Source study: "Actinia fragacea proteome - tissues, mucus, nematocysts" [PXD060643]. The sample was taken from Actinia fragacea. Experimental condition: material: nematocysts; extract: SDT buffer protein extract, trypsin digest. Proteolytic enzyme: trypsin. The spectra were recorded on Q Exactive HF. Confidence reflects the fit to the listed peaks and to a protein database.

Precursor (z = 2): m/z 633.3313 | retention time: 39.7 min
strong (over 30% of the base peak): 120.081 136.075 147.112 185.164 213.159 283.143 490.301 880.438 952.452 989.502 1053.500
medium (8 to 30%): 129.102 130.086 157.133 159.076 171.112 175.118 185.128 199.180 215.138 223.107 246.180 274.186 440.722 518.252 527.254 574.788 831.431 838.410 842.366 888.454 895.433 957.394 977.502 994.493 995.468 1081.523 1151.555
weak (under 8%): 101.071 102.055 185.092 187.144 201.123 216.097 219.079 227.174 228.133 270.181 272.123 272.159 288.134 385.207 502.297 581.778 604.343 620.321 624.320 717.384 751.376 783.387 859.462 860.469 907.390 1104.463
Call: VLTGGSM[Oxidation]NPFVK
ID confidence: confident
Modified residues: oxidation on M7
Molecular formula: C56H92N14O17S
Intensity explained: 55%
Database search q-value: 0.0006
Neutral mass: 1264.648 Da
Fragment annotation:
147.112,y1+ +K
246.180,y2+ +V
490.301,y4+ +PF
604.343,y5+ +N
751.376,y6+ +M[Oxidation]
838.410,y7+ +S
895.433,y8+ +G
952.452,y9+ +G
1053.500,y10+ +T
527.254,y10++
213.159,b2+ +VL
129.102,y1-H2O+
130.086,y1-NH3+
831.431,y8-CH4SO+
888.454,y9-CH4SO+
989.502,y10-CH4SO+
518.252,y10-H2O++
574.788,y11-H2O++
185.164,a2+
624.320,precursor-H2O++
159.076,internal TG
187.144,internal LT-CO
215.138,internal LT
216.097,internal TGG
272.159,internal LTG
120.081,immonium F
Apparently also in the isolation window: LGVDPYDTTGVK (2+), giving b2+ 171.112, b3+ 270.181, b4+ 385.207, y6+ 620.321, y7+ 783.387, y8+ 880.438, y9+ 995.468, y11+ 1151.555